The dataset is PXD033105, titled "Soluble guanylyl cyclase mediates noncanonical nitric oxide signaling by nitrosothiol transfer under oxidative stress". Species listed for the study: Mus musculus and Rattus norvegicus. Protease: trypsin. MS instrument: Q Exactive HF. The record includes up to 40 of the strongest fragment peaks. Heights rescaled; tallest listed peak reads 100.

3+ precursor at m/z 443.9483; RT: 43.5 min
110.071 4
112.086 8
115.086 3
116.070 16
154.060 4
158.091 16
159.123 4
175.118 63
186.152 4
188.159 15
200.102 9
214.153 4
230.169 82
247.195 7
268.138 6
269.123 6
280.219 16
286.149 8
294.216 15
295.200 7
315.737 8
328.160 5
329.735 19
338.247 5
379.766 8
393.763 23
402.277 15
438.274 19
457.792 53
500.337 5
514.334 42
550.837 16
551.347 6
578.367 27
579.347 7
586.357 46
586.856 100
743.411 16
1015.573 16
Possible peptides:
#1 (tmt)-K(tmt)AQQLQR | 0.98
Modifications: a TMT 6/10/11-plex tag on the N-terminus and a TMT 6/10/11-plex tag on K1 | Molecular formula: C52[13C]8H106N16[15N]2O15 | Calculated monoisotopic mass: 1328.8294 Da | Precursor error: -4.8 ppm | Explained intensity: 55% | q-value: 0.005
Peak assignments:
immonium R-NH3: 112.086
y1-NH3: 158.091
y1: 175.118
int. AQ: 200.102
whole tag: 230.169
y2-NH3: 286.149
b1 2+: 294.216
int. AQQ: 328.160
b2 2+: 329.735
b3 2+: 393.763
p-NH3 3+: 438.274
b4 2+: 457.792
b5 2+: 514.334
b6 2+: 578.367
y6: 743.411